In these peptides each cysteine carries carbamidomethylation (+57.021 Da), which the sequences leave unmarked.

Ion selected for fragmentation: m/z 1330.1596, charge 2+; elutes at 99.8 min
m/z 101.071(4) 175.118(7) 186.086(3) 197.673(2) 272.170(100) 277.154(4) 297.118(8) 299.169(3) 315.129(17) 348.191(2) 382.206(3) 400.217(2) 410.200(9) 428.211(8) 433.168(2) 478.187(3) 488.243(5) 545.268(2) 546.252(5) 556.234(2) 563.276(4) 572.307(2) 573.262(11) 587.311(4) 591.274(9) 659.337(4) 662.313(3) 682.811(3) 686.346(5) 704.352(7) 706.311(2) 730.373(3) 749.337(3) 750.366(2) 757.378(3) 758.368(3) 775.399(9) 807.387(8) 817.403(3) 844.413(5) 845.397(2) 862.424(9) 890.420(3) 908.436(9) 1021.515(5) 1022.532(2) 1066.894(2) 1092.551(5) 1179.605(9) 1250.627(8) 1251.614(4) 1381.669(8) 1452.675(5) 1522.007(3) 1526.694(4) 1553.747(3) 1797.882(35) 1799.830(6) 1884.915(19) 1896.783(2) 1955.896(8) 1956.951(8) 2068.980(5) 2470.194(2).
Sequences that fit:
1) EGQIYLASPFTAMASALTGYVTDPR (confidence 99%)
Precursor error: +1.8 ppm
Share of listed intensity explained: 80%
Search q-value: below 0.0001
Taxon: Marchantia polymorpha
Residues the ladder does not order: E1-Q3, P9-F10, T11-A12, T22-D23
Explained peaks:
- y1, 175.118
- y2, 272.170
- y4, 488.243
- y5, 587.311
- y6, 750.366
- y7, 807.387
- y8, 908.436
- y9, 1021.515
- y10, 1092.551
- y11, 1179.605
- y12, 1250.627
- y13, 1381.669
- y15, 1553.747
- y17, 1797.882
- y18, 1884.915
- b3, 315.129
- b4, 428.211
- b5, 591.274
- b6, 704.352
- b7, 775.399
- b8, 862.424
- y8-H2O, 890.420
- y13-NH3(2+), 682.811
- b3-H2O, 297.118
- b4-H2O, 410.200
- b5-H2O, 573.262
- b6-H2O, 686.346
- b7-H2O, 757.378
- b7-NH3, 758.368
- b8-H2O, 844.413
- b8-NH3, 845.397
- a4, 400.217
- a5, 563.276
- GQ internal, 186.086
- IY internal, 277.154
- GQI internal, 299.169
- YLA internal, 348.191
- imm. Q, 101.071

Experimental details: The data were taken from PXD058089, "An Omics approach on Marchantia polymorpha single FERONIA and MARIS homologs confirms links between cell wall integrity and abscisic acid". Sample from Marchantia polymorpha. Recorded for this sample: run type: fraction series; material: thallus with rhizoids; pooled conditions: Tak-1, Tak-2, Mpfer-1, Mpmri-1; extract: strong cation exchange fractionation; fraction: SCX fraction 8. The protease here was trypsin. MS2 spectra: HCD, acquired on Q Exactive Plus.